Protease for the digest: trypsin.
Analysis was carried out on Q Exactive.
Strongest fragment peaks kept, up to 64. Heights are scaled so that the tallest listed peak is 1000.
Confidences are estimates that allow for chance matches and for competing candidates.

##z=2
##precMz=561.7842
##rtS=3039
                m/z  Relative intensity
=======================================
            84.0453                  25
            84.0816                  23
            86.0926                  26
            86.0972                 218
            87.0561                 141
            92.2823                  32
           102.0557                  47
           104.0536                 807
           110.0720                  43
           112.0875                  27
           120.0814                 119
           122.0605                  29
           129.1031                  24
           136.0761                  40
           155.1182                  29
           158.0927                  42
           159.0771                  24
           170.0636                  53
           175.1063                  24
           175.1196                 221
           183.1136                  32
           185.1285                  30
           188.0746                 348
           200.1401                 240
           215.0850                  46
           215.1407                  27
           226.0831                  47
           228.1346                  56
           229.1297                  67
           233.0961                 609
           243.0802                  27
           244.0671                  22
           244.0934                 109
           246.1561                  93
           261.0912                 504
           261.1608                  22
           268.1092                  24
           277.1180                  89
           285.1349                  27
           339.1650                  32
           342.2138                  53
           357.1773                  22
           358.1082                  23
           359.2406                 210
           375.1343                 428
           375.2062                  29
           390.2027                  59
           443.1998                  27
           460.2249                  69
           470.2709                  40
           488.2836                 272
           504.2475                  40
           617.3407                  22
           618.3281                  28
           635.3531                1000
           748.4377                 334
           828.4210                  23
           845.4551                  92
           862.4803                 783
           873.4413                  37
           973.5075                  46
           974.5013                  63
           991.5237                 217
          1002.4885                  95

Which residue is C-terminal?
Arginine [R].

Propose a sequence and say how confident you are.
MENIFEIAR
Estimated probability: 99%
Not ruled out: nothing close

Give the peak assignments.
635.35 (y5), 104.05 (imm M), 862.48 (y7), 233.10 (a2), 261.09 (b2), 375.13 (b3), 748.44 (y6), 488.28 (y4), 200.14 (internal NI-CO), 175.12 (y1), 86.10 (imm L/I), 991.52 (y8), 359.24 (y3), 87.06 (imm N), 120.08 (imm F), 244.09 (internal EN), 246.16 (y2), 845.46 (y7-NH3), 277.12 (internal FE), 229.13 (y2-NH3), 974.50 (y8-NH3), 390.20 (internal IFE), 228.13 (internal NI), 342.21 (y3-NH3), 102.06 (imm E), 226.08 (internal EN-H2O), 973.51 (y8-H2O), 158.09 (y1-NH3), 470.27 (y4-H2O), 504.25 (internal ENIF), 339.17 (internal ENI-H2O), 185.13 (internal IA), 375.21 (internal NIF), 618.33 (y5-NH3), 112.09 (imm R-NH3), 243.08 (b2-H2O), 84.05 (imm E-H2O), 358.11 (b3-NH3), 261.16 (internal IF), 357.18 (internal ENI), 617.34 (y5-H2O)